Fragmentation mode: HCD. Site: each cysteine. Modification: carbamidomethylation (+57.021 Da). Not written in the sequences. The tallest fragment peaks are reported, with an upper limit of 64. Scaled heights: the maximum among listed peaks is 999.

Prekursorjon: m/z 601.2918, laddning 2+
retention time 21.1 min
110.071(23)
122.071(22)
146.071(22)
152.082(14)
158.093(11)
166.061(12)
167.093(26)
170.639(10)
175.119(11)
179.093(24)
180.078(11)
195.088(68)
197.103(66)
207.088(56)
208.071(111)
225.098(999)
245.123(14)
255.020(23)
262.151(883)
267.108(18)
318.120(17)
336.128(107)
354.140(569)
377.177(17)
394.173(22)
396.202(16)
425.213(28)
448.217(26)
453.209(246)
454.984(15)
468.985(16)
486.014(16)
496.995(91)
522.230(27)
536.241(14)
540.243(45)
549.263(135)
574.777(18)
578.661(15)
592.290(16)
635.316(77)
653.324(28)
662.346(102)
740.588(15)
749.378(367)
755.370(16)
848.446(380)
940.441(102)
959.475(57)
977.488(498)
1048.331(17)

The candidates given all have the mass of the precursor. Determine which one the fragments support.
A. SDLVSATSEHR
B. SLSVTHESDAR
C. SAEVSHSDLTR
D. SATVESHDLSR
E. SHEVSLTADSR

E (SHEVSLTADSR).

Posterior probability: 0.99
Peak identities: 110.07 -> immonium H, 158.09 -> y1-NH3, 175.12 -> y1, 197.10 -> a2, 207.09 -> b2-H2O, 225.10 -> b2, 245.12 -> y2-NH3, 262.15 -> y2, 267.11 -> internal HE, 336.13 -> b3-H2O, 354.14 -> b3, 377.18 -> y3, 425.21 -> a4, 448.22 -> y4, 453.21 -> b4, 522.23 -> b5-H2O, 540.24 -> b5, 549.26 -> y5, 592.29 -> p-H2O²⁺, 635.32 -> b6-H2O, 653.32 -> b6, 662.35 -> y6, 749.38 -> y7, 848.45 -> y8, 940.44 -> b9, 959.48 -> y9-H2O, 977.49 -> y9